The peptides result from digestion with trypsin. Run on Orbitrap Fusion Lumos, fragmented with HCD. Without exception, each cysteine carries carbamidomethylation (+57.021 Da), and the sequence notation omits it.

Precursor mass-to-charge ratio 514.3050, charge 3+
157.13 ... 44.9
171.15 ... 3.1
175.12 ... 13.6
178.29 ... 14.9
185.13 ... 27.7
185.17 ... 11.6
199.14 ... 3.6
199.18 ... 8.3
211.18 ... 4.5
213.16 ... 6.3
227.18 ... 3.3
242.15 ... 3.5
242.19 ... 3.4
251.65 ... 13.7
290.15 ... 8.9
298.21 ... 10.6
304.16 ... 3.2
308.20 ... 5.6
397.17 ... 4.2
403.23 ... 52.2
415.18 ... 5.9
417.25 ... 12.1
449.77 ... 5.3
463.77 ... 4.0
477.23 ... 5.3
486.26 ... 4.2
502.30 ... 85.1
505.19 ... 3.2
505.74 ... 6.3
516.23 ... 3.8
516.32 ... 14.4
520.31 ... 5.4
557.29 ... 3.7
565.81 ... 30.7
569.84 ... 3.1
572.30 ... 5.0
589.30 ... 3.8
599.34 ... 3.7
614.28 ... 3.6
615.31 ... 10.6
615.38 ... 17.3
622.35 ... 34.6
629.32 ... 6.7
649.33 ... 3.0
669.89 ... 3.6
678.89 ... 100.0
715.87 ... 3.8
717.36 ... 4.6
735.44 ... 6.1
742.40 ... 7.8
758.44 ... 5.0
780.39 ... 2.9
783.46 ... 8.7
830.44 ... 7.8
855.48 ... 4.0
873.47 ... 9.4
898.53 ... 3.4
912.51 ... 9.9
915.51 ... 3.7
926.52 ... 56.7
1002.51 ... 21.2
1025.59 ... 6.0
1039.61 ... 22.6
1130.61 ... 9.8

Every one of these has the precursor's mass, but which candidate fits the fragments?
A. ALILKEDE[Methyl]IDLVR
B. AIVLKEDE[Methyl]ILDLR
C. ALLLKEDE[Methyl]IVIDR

C fits best. How many b and y ions does each candidate match? 20 for A, 9 for B and 23 for C.

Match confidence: high
Ions assigned:
678.89: y11++
502.30: y4
926.52: b8
403.23: y3
157.13: a2
622.35: y10++
565.81: y9++
185.13: b2
1039.61: b9
1002.51: y8
615.38: y5
251.65: y4++
175.12: y1
185.17: internal IV-CO
298.21: b3
1130.61: y9
873.47: y7
290.15: y2
783.46: b7
199.18: internal LL-CO
213.16: internal IV
735.44: y12++
308.20: y5++
520.31: b9++
758.44: y6
486.26: internal LKED
463.77: b8++
516.23: internal KEDE[Methyl]
557.29: y9-NH3++
669.89: y11-H2O++
242.19: internal LK
898.53: a8
227.18: internal LL
569.84: b10++